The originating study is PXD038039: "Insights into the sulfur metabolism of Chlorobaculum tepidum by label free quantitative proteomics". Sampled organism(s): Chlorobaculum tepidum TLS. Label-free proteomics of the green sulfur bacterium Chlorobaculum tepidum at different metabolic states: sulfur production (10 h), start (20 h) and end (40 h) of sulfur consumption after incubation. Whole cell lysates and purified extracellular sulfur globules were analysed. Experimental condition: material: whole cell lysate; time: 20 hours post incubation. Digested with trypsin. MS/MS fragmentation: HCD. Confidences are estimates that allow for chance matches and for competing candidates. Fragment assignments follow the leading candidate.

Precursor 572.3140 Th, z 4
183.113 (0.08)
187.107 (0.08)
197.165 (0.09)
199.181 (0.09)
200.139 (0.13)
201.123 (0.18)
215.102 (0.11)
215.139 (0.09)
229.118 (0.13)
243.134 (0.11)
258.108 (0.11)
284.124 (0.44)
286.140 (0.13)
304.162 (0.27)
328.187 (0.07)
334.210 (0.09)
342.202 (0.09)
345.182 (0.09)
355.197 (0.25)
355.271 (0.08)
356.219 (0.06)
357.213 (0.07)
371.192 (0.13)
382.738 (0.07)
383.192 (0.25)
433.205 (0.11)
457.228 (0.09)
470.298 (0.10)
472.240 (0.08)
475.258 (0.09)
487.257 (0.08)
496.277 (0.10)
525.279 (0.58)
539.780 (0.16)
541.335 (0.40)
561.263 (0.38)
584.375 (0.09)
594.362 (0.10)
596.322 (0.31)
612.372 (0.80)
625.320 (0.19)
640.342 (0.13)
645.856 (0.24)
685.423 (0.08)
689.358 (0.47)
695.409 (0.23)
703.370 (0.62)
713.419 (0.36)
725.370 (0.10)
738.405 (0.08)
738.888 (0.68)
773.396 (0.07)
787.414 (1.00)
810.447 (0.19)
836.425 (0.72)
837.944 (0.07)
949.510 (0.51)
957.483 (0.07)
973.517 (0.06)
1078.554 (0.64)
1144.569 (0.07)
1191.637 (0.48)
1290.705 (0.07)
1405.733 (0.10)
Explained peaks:
internal-DV-CO 187.107
internal-ID-CO 201.123
internal-DV 215.102
internal-LE-CO 215.139
internal-ID 229.118
internal-LE 243.134
internal-QE 258.108
internal-PAD 284.124
internal-ADV 286.140
y2+ 304.162
internal-DVL 328.187
internal-LID 342.202
y5++ 345.182
b3+ 355.271
internal-LEL 356.219
b7++ 357.213
internal-IDAA 371.192
internal-PADV 383.192
y3+ 433.205
internal-DVLE 457.228
b4+ 470.298
y7++ 475.258
internal-PADVL 496.277
y13+++ 525.279
y8++ 539.780
b5+ 541.335
y4+ 561.263
a6+ 584.375
b6-H2O+ 594.362
y9++ 596.322
b6+ 612.372
internal-PADVLE 625.320
y10++ 645.856
a7+ 685.423
y5+ 689.358
b7-H2O+ 695.409
y11++ 703.370
b7+ 713.419
y12++ 738.888
y13++ 787.414
y6+ 836.425
y14++ 837.944
y7+ 949.510
y17-H2O++ 957.483
y8+ 1078.554
y9+ 1191.637
y10+ 1290.705
y11+ 1405.733
Candidate: KLIDAATPADVLELFKQEER
Estimated confidence: high, 99%
Modifications: none
Explained intensity: 88%
Cleavages seen: 16 of 19
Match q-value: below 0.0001
Protein: PTS system, IIA component (CT0235, Q8KFT7)
Residues: 143-162
Taxon: Chlorobaculum tepidum
Order taken from the database: K1-I3, E19-R20